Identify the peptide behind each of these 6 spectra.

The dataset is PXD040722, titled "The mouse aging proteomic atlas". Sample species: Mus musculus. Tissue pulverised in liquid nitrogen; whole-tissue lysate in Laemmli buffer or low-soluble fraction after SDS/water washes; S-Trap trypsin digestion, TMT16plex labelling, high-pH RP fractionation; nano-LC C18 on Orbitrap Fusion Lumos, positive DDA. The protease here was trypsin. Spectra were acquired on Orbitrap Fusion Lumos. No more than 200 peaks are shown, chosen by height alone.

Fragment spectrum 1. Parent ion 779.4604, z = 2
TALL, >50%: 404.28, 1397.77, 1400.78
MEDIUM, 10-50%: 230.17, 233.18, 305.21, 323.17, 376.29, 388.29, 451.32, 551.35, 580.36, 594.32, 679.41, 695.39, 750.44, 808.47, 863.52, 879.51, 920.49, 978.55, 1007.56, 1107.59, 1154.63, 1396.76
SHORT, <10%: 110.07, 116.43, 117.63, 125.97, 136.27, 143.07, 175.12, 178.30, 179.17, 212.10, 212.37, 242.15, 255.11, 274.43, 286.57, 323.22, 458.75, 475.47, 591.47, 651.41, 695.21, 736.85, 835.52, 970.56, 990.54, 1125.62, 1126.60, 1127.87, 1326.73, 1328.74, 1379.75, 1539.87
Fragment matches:
* 451.32 = y1 +K(+304.21)
* 580.36 = y2 +E
* 695.39 = y3 +D
* 808.47 = y4 +L
* 879.51 = y5 +A
* 1007.56 = y6 +Q
* 1154.63 = y7 +F
* 404.28 = b1 +(+304.21)-V
* 551.35 = b2 +F
* 679.41 = b3 +Q
* 750.44 = b4 +A
* 863.52 = b5 +L
* 978.55 = b6 +D
* 1107.59 = b7 +E
* 990.54 = y6-NH3
* 376.29 = a1
* 651.41 = a3
* 305.21 = cleaved tag
Proposed peptide: (+304.21)-VFQALDEK(+304.21) - near certain, 99%
Modified residues: a TMTpro tag on the N-terminus and a TMTpro tag on K8
Chemical formula: C59[13C]14H118N12[15N]4O20
Mass error: +0.2 ppm
Stretches of unproven order: none

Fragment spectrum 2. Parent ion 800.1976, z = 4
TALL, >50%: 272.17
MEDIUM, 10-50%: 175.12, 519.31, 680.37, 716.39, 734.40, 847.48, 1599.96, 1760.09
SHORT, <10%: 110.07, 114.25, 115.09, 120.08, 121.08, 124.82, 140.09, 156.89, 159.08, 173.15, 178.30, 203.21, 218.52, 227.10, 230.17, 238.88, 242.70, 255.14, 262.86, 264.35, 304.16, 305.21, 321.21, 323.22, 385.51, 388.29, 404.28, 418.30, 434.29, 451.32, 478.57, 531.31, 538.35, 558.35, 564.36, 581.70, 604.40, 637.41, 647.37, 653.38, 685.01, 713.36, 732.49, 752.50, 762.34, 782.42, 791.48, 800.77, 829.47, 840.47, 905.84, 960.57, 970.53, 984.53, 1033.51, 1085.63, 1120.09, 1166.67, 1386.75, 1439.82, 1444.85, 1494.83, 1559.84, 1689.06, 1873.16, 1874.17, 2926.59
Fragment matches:
* 175.12 = y1 +R
* 272.17 = y2 +P
* 680.37 = y6
* 1033.51 = y9 +HTD
* 404.28 = b1 +(+304.21)-V
* 519.31 = b2 +D
* 647.37 = b3 +Q
* 734.40 = b4 +S
* 847.48 = b5 +I
* 960.57 = b6 +L
* 2926.59 = b22
* 255.14 = y2-NH3
* 716.39 = b4-H2O
* 829.47 = b5-H2O
* 159.08 = internal TG
* 732.49 = internal SVIK(+304.21)
* 110.07 = Imm-H
* 305.21 = cleaved tag
Proposed peptide: (+304.21)-VDQSILTGESVSVIK(+304.21)HTDPVPDPR - very likely, 90%
Modified residues: a TMTpro tag on the N-terminus and a TMTpro tag on K15
Chemical formula: C128[13C]14H235N33[15N]4O45
Mass error: +0.8 ppm
Stretches of unproven order: T7-K15, H16-D18, P19-D22

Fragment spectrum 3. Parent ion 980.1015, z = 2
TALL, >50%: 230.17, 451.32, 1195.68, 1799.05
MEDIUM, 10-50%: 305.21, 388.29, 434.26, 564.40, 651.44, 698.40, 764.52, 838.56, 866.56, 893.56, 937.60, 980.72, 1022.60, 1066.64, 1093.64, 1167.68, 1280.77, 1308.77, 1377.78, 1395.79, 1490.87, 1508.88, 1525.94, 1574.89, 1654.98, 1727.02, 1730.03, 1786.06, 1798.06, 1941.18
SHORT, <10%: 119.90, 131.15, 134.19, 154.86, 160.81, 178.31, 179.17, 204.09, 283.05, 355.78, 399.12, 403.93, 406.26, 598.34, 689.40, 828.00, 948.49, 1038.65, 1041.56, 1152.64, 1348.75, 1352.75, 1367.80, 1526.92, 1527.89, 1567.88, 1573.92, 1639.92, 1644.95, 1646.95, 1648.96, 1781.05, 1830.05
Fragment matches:
* 451.32 = y1 +K(+304.21)
* 564.40 = y2 +L
* 651.44 = y3 +S
* 764.52 = y4 +L
* 893.56 = y5 +E
* 1022.60 = y6 +E
* 1093.64 = y7 +A
* 1525.94 = y8 +K(+304.21)
* 434.26 = b1 +(+304.21)-E
* 866.56 = b2 +K(+304.21)
* 937.60 = b3 +A
* 1066.64 = b4 +E
* 1195.68 = b5 +E
* 598.34 = b5²⁺
* 1308.77 = b6 +L
* 1395.79 = b7 +S
* 698.40 = b7²⁺
* 1508.88 = b8 +L
* 1377.78 = b7-H2O
* 689.40 = b7-H2O²⁺
* 1490.87 = b8-H2O
* 406.26 = a1
* 838.56 = a2
* 1038.65 = a4
* 1167.68 = a5
* 1280.77 = a6
* 1367.80 = a7
* 305.21 = cleaved tag
Proposed peptide: (+304.21)-EK(+304.21)AEELSLK(+304.21) - near certain, 99%
Modified residues: a TMTpro tag on the N-terminus, a TMTpro tag on K2 and a TMTpro tag on K9
Chemical formula: C69[13C]21H154N14[15N]6O26
Mass error: +0.7 ppm
Protein match: Myomesin-1 (Myom1, Q62234)
Stretches of unproven order: none

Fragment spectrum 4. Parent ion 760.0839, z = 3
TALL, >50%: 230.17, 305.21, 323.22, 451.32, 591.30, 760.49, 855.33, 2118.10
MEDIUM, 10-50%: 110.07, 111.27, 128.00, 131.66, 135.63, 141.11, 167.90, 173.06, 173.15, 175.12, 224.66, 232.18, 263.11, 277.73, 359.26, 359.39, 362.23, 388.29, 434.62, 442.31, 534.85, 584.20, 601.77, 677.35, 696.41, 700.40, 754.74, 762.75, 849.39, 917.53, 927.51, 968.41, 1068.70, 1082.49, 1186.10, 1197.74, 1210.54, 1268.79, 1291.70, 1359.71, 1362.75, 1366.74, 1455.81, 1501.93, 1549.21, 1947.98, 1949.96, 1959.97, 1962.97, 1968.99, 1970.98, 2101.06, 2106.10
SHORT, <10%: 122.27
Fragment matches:
* 451.32 = y1 +K[+304.2071]
* 442.31 = y2²⁺ +K[+304.2071]
* 1068.70 = y4 +GQ
* 534.85 = y4²⁺
* 1197.74 = y5 +E
* 362.23 = b1 +[+304.2071]-G
* 591.30 = b3 +ND
* 855.33 = b5 +C[+45.9877]D
* 968.41 = b6 +L
* 1210.54 = b8 +LE
* 305.21 = cleaved tag
Proposed peptide: [+304.2071]-GNDC[+45.9877]DLLEGQK[+304.2071]K[+304.2071] - very likely, 90%
Protein match: Protein odr-4 homolog (Odr4, Q4PJX1)

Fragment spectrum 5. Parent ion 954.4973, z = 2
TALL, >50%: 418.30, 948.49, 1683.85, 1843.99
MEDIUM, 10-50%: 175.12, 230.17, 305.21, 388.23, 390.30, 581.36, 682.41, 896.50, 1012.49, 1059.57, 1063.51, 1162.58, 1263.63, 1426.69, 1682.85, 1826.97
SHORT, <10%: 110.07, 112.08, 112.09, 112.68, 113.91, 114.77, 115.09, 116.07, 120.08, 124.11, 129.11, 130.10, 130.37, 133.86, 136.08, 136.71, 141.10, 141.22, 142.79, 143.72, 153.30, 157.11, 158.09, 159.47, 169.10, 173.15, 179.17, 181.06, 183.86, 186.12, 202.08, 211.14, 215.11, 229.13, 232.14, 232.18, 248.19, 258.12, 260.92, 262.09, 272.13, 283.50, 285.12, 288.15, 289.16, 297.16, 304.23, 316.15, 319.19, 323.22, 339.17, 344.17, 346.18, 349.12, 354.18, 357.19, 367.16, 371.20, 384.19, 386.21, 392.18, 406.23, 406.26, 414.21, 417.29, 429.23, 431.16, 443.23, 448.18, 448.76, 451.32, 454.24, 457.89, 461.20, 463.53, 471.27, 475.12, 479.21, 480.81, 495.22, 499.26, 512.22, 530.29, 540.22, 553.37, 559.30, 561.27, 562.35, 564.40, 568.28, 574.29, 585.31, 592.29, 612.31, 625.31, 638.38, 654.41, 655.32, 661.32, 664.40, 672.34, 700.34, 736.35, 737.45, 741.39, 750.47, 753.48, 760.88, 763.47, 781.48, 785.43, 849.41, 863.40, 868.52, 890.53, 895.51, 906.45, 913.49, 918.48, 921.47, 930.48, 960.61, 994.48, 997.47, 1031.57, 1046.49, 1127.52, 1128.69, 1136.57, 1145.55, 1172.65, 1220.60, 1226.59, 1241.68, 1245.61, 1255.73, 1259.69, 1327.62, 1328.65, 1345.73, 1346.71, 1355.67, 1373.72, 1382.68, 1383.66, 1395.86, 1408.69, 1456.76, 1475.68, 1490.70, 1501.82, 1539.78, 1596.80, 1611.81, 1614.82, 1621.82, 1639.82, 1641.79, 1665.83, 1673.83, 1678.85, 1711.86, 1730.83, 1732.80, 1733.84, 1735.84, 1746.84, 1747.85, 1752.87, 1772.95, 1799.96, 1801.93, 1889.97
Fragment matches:
* 175.12 = y1 +R
* 232.14 = y2 +G
* 289.16 = y3 +G
* 388.23 = y4 +V
* 1012.49 = y9
* 1127.52 = y10 +D
* 1226.59 = y11 +V
* 1327.62 = y12 +T
* 1490.70 = y13 +Y
* 418.30 = b1 +(+304.21)-L
* 581.36 = b2 +Y
* 682.41 = b3 +T
* 781.48 = b4 +V
* 896.50 = b5 +D
* 1059.57 = b6 +Y
* 1172.65 = b7 +L
* 1259.69 = b8 +S
* 1373.72 = b9 +N
* 157.11 = y1-H2O
* 158.09 = y1-NH3
* 215.11 = y2-NH3
* 272.13 = y3-NH3
* 371.20 = y4-NH3
* 471.27 = y5-CH4SO
* 585.31 = y6-CH4SO
* 672.34 = y7-CH4SO
* 785.43 = y8-CH4SO
* 948.49 = y9-CH4SO
* 994.48 = y9-H2O
* 1063.51 = y10-CH4SO
* 1162.58 = y11-CH4SO
* 1263.63 = y12-CH4SO
* 655.32 = y12-H2O²⁺
* 1426.69 = y13-CH4SO
* 664.40 = b3-H2O
* 763.47 = b4-H2O
* 1241.68 = b8-H2O
* 1456.76 = b10-CH4SO
* 390.30 = a1
* 553.37 = a2
* 654.41 = a3
* 753.48 = a4
* 1031.57 = a6
* 1345.73 = a9
* 316.15 = internal TVD
* 349.12 = internal SNM(+15.99)
* 392.18 = internal DYL
* 448.18 = internal SNM(+15.99)V
* 479.21 = internal YTVD
* 112.09 = Imm-R-NH3
* 129.11 = Imm-R
* 136.08 = Imm-Y
* 305.21 = cleaved tag
Proposed peptide: (+304.21)-LYTVDYLSNM(+15.99)VGGR - near certain, 99%
Modified residues: a TMTpro tag on the N-terminus and oxidation on M10
Chemical formula: C78[13C]7H135N19[15N]2O26S
Mass error: +0.9 ppm
Protein match: Bleomycin hydrolase (Blmh, Q8R016)
Stretches of unproven order: none

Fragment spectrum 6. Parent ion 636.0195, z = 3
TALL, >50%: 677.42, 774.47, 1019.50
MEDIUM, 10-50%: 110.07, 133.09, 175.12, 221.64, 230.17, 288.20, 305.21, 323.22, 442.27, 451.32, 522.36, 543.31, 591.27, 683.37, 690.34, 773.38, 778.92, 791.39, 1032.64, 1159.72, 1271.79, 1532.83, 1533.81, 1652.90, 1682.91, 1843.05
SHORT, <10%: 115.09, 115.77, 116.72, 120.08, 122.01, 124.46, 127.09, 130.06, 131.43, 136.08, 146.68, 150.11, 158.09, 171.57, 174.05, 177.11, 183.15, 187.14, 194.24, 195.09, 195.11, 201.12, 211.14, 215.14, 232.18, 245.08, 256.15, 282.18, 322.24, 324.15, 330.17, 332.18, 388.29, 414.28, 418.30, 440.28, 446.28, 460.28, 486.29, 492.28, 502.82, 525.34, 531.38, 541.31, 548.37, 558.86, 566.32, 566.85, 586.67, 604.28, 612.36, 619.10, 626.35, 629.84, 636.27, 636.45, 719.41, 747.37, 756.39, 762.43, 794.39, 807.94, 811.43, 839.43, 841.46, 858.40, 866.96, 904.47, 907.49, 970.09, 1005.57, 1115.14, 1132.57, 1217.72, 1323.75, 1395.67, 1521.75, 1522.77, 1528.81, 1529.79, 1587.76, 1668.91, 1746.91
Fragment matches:
* 451.32 = y1 +K[+304.2071]
* 677.42 = y3 +PE
* 774.47 = y4 +P
* 442.27 = b1 +[+304.2071]-H
* 221.64 = b1²⁺
* 591.27 = b2 +C[+45.9877]
* 690.34 = b3 +V
* 791.39 = b4 +T
* 904.47 = b5 +L
* 1019.50 = b6 +D
* 1132.57 = b7 +L
* 773.38 = b4-H2O
* 414.28 = a1
* 183.15 = internal LP-CO
* 187.14 = internal TL-CO
* 195.11 = internal PP
* 201.12 = internal VT
* 211.14 = internal LP
* 215.14 = internal TL
* 324.15 = internal PPE
* 330.17 = internal TLD
* 110.07 = Imm-H
* 305.21 = cleaved tag
Proposed peptide: [+304.2071]-HC[+45.9877]VTLDLPPEK[+304.2071] - very likely, 90%
Protein match: Leucine-rich PPR motif-containing protein, mitochondrial (Lrpprc, Q6PB66)